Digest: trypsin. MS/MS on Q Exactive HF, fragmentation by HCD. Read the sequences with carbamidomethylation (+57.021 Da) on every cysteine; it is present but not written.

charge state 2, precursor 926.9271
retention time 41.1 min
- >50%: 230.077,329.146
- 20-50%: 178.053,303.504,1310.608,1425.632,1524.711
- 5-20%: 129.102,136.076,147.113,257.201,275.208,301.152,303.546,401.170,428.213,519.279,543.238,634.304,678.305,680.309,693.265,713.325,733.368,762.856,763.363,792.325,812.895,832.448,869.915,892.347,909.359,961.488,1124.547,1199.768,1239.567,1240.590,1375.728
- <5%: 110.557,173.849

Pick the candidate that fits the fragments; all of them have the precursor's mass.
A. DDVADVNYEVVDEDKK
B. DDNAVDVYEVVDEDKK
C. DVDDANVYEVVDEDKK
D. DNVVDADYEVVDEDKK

Best fit: D
Looking at matched b and y ions, we get 9 for A, 8 for B, 8 for C and 18 for D.

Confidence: very strong, 99%
Ion assignments:
  147.113 y1
  275.208 y2
  519.279 y4
  634.304 y5
  733.368 y6
  832.448 y7
  961.488 y8
  1124.547 y9
  1239.567 y10
  1310.608 y11
  1425.632 y12
  713.325 y12++
  1524.711 y13
  762.856 y13++
  230.077 b2
  329.146 b3
  428.213 b4
  543.238 b5
  129.102 y1-H2O
  301.152 a3
  136.076 imm. Y
  763.363 y13++ M+1